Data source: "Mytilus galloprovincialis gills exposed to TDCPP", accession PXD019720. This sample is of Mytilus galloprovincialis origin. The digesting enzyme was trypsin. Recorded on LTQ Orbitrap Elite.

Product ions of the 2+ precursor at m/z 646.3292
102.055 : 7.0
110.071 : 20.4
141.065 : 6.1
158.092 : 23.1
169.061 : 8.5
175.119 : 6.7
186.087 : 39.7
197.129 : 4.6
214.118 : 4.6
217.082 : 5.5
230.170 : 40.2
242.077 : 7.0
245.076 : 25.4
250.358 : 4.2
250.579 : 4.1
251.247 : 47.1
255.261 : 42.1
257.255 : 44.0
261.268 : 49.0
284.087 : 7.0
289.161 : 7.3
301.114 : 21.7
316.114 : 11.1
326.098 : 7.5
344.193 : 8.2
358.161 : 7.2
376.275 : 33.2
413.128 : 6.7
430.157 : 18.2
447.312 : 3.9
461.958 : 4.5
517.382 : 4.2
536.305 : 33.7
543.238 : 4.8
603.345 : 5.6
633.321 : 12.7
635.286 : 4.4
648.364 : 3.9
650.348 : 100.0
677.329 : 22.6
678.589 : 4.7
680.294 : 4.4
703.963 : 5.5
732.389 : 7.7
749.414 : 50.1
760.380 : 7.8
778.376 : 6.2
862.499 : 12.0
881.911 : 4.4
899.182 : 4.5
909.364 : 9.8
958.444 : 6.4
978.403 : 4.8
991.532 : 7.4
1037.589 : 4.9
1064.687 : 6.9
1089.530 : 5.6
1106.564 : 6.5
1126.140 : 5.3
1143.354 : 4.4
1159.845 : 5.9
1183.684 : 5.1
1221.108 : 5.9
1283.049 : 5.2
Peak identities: 376.275 -> y1, 536.305 -> y2, 650.348 -> y3, 749.414 -> y4, 862.499 -> y5, 991.532 -> y6, 1106.564 -> y7, 186.087 -> b2, 301.114 -> b3, 430.157 -> b4, 543.238 -> b5, 633.321 -> y3-NH3, 732.389 -> y4-NH3, 169.061 -> b2-NH3, 284.087 -> b3-NH3, 413.128 -> b4-NH3, 158.092 -> a2, 214.118 -> VN internal, 217.082 -> DE-CO internal, 245.076 -> DE internal, 316.114 -> ADE internal, 358.161 -> DEL internal, 102.055 -> immonium E, 230.170 -> whole tag
Rank 1: NADELVNC[Carbamidomethyl]K[TMT6plex]
ID confidence: 99%
Modified residues: carbamidomethylation on C8 and a TMT 6/10/11-plex tag on K9; Molecular formula: C50[13C]4H91N14[15N]O19S; Explained intensity: 54%; Bonds covered: 7 of 8; Species: Mytilus galloprovincialis; Precursor neutral mass: 1290.644 Da